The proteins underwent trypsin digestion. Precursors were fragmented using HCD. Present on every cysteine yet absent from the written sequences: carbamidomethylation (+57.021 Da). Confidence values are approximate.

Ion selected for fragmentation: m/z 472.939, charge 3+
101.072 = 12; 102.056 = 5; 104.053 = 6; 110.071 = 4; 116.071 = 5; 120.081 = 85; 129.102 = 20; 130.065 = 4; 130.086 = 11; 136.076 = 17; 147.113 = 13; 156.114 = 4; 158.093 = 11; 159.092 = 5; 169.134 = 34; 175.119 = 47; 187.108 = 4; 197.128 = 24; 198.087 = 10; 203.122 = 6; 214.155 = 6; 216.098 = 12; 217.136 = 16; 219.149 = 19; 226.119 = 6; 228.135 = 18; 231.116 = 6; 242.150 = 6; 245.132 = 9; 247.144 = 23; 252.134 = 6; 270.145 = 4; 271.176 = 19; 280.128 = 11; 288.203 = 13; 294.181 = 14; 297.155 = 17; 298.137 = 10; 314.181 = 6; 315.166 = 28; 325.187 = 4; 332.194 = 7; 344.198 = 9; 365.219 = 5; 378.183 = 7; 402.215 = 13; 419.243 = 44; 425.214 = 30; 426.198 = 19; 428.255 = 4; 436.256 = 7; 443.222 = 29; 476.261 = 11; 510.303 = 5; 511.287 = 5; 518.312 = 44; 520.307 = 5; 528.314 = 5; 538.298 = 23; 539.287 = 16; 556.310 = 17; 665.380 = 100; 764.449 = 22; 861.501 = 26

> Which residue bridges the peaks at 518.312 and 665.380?
Subtraction gives 147.068, which matches the residue mass of phenylalanine (F) (147.068).

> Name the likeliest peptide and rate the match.
1. QSVQIPVFVMIR - very high

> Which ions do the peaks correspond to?
y1 = 175.119, y2 = 288.203, y3 = 419.243, y4 = 518.312, y5 = 665.380, y6 = 764.449, y7 = 861.501, b2 = 216.098, b3 = 315.166, b4 = 443.222, b5 = 556.310, y1-NH3 = 158.093, y2-NH3 = 271.176, y3-NH3 = 402.215, b2-H2O = 198.087, b3-H2O = 297.155, b3-NH3 = 298.137, b4-H2O = 425.214, b4-NH3 = 426.198, b5-H2O = 538.298, b5-NH3 = 539.287, a1 = 101.072, a5 = 528.314, internal PV-CO = 169.134, internal SV = 187.108, internal PV = 197.128, internal VM-CO = 203.122, internal QI-CO = 214.155, internal MI-CO = 217.136, internal VF-CO = 219.149, internal VQ = 228.135, internal VM = 231.116, internal QI = 242.150, internal MI = 245.132, internal VF = 247.144, internal PVF = 344.198, internal FVM = 378.183, M immonium = 104.053, F immonium = 120.081

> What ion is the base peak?
The peak at m/z 665.380 is assigned to y5, which represents the last 5 residues (FVMIR), charge 1+.

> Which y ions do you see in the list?
y1, y2, y3, y4, y5, y6 and y7.